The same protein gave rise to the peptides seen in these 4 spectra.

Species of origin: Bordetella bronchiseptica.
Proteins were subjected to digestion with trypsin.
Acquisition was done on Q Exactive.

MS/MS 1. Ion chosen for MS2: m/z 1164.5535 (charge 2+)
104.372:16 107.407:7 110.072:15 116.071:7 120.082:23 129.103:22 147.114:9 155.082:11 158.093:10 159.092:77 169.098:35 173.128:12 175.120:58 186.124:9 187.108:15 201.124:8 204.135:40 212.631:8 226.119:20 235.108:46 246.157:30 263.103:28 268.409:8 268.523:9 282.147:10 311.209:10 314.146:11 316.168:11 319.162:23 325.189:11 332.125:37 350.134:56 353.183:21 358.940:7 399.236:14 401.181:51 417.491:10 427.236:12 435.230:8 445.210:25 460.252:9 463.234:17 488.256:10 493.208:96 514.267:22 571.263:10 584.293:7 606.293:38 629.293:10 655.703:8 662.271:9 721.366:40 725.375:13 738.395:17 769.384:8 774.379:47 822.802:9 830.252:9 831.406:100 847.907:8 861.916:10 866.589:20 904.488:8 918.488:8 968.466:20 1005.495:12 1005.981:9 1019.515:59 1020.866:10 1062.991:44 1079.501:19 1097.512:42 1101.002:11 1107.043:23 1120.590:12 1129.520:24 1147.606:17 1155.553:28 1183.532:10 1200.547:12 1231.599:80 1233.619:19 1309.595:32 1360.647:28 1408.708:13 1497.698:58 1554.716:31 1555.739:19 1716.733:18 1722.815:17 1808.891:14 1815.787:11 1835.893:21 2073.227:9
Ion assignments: {"Imm-H": 110.072, "Imm-F": 120.082, "y1-H2O+": 129.103, "y1+": 147.114, "internal GP": 155.082, "internal PA": 169.098, "internal SL-CO": 173.128, "y2-H2O+": 186.124, "y2-NH3+": 187.108, "internal SL": 201.124, "y2+": 204.135, "internal GPA": 226.119, "a2+": 235.108, "b2+": 263.103, "y3+": 319.162, "b3-H2O+": 332.125, "b3+": 350.134, "internal ELR": 399.236, "b4-H2O+": 445.210, "y4+": 493.208, "y5+": 606.293, "y7+": 774.379, "y8+": 831.406, "b16++": 861.916, "y9+": 968.466, "b9+": 1019.515, "b19++": 1062.991, "y10-H2O+": 1079.501, "y10+": 1097.512, "y20++": 1107.043, "precursor-H2O++": 1155.553, "b11+": 1231.599, "y12+": 1309.595, "b12+": 1360.647, "b13+": 1497.698, "b14+": 1554.716, "b16+": 1722.815, "b17+": 1835.893}
Likeliest peptide: DFSLASELRPDEHGPALC(pam)DGK - 90%

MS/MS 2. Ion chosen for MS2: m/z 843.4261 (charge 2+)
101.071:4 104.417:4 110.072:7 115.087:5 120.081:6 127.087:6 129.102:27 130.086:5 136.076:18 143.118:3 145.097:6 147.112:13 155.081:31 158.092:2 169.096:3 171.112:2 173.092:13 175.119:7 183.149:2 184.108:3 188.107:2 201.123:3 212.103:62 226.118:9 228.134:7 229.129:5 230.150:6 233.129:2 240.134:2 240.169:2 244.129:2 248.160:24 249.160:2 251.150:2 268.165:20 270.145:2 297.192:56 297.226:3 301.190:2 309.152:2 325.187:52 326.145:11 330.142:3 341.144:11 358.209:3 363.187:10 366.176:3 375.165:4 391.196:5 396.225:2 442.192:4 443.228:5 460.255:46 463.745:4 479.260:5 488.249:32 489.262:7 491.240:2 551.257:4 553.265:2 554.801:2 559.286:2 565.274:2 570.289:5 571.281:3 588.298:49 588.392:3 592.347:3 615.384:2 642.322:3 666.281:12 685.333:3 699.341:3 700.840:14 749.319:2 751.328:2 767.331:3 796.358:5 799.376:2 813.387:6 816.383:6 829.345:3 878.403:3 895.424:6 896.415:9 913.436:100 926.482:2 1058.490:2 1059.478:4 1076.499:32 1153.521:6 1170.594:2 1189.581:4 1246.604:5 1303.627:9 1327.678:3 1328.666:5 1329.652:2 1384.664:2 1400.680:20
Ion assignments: {"Imm-Q": 101.071, "y1-H2O+": 129.102, "y1-NH3+": 130.086, "Imm-Y": 136.076, "internal GL-CO": 143.118, "a2+": 145.097, "y1+": 147.112, "b2-H2O+": 155.081, "internal GL": 171.112, "b2+": 173.092, "internal PN-CO": 184.108, "internal PN": 212.103, "internal PQ": 226.118, "internal GGL": 228.134, "y2-H2O+": 230.150, "y2+": 248.160, "b3-H2O+": 268.165, "internal IPGG": 325.187, "internal PNN": 326.145, "internal PQD": 341.144, "y3+": 363.187, "internal YPN": 375.165, "internal GGLY": 391.196, "internal PQDT": 442.192, "b6-H2O+": 479.260, "internal LYPN": 488.249, "y4+": 491.240, "internal PNNPQ": 551.257, "y5-H2O+": 570.289, "y5+": 588.298, "b7-H2O+": 592.347, "internal PNNPQD": 666.281, "y13++": 700.840, "y7+": 816.383, "y8-H2O+": 895.424, "y8-NH3+": 896.415, "y8+": 913.436, "y9-H2O+": 1058.490, "y9-NH3+": 1059.478, "y9+": 1076.499, "y10+": 1189.581, "y11+": 1246.604, "y12+": 1303.627, "y13+": 1400.680}
Likeliest peptide: ATIPGGLYPNNPQDTK - 99%

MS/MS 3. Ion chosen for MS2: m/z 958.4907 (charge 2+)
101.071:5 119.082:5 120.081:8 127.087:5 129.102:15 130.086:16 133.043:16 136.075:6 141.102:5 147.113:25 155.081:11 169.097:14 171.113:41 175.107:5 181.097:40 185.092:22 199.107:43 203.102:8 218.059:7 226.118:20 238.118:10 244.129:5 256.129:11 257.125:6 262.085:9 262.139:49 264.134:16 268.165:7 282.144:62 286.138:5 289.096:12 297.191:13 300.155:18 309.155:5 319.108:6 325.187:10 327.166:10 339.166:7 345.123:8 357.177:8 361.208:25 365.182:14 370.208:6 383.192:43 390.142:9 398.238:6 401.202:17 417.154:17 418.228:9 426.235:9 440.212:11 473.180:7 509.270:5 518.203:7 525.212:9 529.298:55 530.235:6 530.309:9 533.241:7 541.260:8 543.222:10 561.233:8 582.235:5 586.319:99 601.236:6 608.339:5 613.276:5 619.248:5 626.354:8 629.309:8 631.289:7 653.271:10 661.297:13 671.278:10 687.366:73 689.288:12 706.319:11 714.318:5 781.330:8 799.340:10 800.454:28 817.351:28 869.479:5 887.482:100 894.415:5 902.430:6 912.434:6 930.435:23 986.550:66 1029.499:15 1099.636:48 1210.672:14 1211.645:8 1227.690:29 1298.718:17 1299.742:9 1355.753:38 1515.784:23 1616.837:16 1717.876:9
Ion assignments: {"Imm-Q": 101.071, "internal GP-CO": 127.087, "y1-H2O+": 129.102, "y1-NH3+": 130.086, "Imm-C(cam)": 133.043, "internal PA-CO": 141.102, "y1+": 147.113, "internal GP": 155.081, "internal PA": 169.097, "a2+": 171.113, "internal TT-CO": 175.107, "b2-H2O+": 181.097, "internal TT-H2O": 185.092, "b2+": 199.107, "internal TT": 203.102, "internal C(cam)G": 218.059, "internal GPA": 226.118, "internal TGP-H2O": 238.118, "y2-H2O+": 244.129, "internal TGP": 256.129, "internal GAQ": 257.125, "internal TC(cam)": 262.085, "y2+": 262.139, "internal PAV": 268.165, "b3-H2O+": 282.144, "internal AVD": 286.138, "internal C(cam)GA": 289.096, "b3+": 300.155, "internal TC(cam)G": 319.108, "internal GPAV": 325.187, "internal TGPA": 327.166, "y3+": 361.208, "internal GAQL": 370.208, "b4-H2O+": 383.192, "internal TC(cam)GA": 390.142, "b4+": 401.202, "internal C(cam)GAQ": 417.154, "y5+": 529.298, "a5+": 533.241, "b5-H2O+": 543.222, "b5+": 561.233, "y6+": 586.319, "a7+": 661.297, "b7-H2O+": 671.278, "y7+": 687.366, "b7+": 689.288, "b8-H2O+": 799.340, "y8+": 800.454, "b8+": 817.351, "y9-H2O+": 869.479, "y9+": 887.482, "b9+": 930.435, "y10+": 986.550, "b10+": 1029.499, "y11+": 1099.636, "y12-NH3+": 1210.672, "y12+": 1227.690, "y13+": 1298.718, "y14+": 1355.753, "y15+": 1515.784, "y16+": 1616.837, "y17+": 1717.876}
Likeliest peptide: PTTTC(cam)GAQLVSLTGPAVDK - 99%

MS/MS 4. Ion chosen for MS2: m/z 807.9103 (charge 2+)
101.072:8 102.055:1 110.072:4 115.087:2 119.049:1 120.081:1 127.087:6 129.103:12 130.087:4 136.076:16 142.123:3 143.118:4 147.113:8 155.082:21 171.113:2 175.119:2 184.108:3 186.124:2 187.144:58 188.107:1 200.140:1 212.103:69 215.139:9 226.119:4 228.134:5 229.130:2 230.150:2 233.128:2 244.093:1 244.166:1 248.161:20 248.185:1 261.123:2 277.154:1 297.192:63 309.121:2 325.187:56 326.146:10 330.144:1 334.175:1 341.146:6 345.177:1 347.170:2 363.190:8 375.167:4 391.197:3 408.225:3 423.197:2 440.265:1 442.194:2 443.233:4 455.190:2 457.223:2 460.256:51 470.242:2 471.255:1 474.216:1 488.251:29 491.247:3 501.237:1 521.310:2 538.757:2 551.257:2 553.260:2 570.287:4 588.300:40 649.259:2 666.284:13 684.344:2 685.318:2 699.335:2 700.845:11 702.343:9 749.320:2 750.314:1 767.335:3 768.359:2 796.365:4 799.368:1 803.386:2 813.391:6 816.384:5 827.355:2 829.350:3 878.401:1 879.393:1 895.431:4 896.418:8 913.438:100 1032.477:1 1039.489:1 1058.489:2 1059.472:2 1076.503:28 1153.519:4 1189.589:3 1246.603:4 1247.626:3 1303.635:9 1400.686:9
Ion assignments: {"Imm-Q": 101.072, "internal PG-CO": 127.087, "y1-H2O+": 129.103, "y1-NH3+": 130.087, "Imm-Y": 136.076, "internal GL-CO": 143.118, "y1+": 147.113, "internal PG": 155.082, "internal GL": 171.113, "internal PN-CO": 184.108, "a2+": 187.144, "internal PN": 212.103, "b2+": 215.139, "internal PQ": 226.119, "internal GGL": 228.134, "y2-H2O+": 230.150, "internal YP-CO": 233.128, "internal QD": 244.093, "y2+": 248.161, "internal YP": 261.123, "internal LY": 277.154, "internal IPGG": 325.187, "internal PNN": 326.146, "internal GLY": 334.175, "internal PQD": 341.146, "y3-H2O+": 345.177, "y3+": 363.190, "internal YPN": 375.167, "internal GGLY": 391.197, "b5-H2O+": 408.225, "internal PNNP": 423.197, "internal PQDT": 442.194, "internal NPQD": 455.190, "y8++": 457.223, "y4-NH3+": 474.216, "internal LYPN": 488.251, "y4+": 491.247, "b6-H2O+": 521.310, "y9++": 538.757, "internal PNNPQ": 551.257, "y5-H2O+": 570.287, "y5+": 588.300, "internal PNNPQD": 666.284, "y6-NH3+": 685.318, "y13++": 700.845, "y6+": 702.343, "y7+": 816.384, "y8-H2O+": 895.431, "y8-NH3+": 896.418, "y8+": 913.438, "y9-H2O+": 1058.489, "y9-NH3+": 1059.472, "y9+": 1076.503, "y10+": 1189.589, "y11+": 1246.603, "y12+": 1303.635, "y13+": 1400.686}
Likeliest peptide: TIPGGLYPNNPQDTK - 99%

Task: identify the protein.
TRAP transporter solute receptor, TAXI family (L490_3055, A0ABR4RBG6).

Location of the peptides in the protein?
DFSLASELRPDEHGPALCDGK (181-201), PTTTCGAQLVSLTGPAVDK (219-237), ATIPGGLYPNNPQDTK (248-263), TIPGGLYPNNPQDTK (249-263).

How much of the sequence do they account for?
The covered part amounts to 56 of 334 residues (17%).